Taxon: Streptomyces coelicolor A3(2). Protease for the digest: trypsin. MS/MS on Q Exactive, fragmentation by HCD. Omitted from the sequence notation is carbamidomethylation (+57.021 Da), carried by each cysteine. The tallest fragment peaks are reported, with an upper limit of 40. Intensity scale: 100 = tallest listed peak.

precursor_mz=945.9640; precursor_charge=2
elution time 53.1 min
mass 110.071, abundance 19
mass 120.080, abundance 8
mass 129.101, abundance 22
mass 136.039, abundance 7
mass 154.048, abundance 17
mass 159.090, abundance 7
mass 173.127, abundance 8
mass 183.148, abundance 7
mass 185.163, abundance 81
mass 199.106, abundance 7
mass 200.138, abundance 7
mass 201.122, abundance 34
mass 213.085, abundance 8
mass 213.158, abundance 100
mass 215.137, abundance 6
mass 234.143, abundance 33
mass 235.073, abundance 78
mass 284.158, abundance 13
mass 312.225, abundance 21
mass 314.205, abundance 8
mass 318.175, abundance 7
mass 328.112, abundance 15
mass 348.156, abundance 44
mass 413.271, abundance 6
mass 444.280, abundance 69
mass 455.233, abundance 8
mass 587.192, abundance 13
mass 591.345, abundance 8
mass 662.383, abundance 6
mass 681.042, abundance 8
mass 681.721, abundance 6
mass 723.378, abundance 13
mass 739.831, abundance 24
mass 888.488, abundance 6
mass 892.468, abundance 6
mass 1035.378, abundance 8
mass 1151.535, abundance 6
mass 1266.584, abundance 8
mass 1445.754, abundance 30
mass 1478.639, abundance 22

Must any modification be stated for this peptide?
No, none.

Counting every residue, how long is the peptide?
Residues: 18.

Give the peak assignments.
m/z 234.143: y2+
m/z 444.280: y4+
m/z 591.345: y5+
m/z 662.383: y6+
m/z 892.468: y8+
m/z 1151.535: y11+
m/z 1266.584: y12+
m/z 1478.639: y14+
m/z 739.831: y14++
m/z 213.158: b2+
m/z 312.225: b3+
m/z 413.271: b4+
m/z 129.101: y1-H2O+
m/z 185.163: a2+
m/z 173.127: int VT-CO
m/z 199.106: int TP
m/z 201.122: int VT
m/z 213.085: int PD
m/z 328.112: int PDD
m/z 587.192: int PDDGSD
m/z 120.080: F immonium

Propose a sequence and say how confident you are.
IVVTPDDGSDETAFPISK
Conf.: 0.99
Likely also present: SM[Oxidation]IVPAMLGHTIAVHNGK, charge 2, m/z 946.50; its peaks: b2+ 235.073, y3+ 318.175, b3+ 348.156, y4+ 455.233, y14+ 1445.754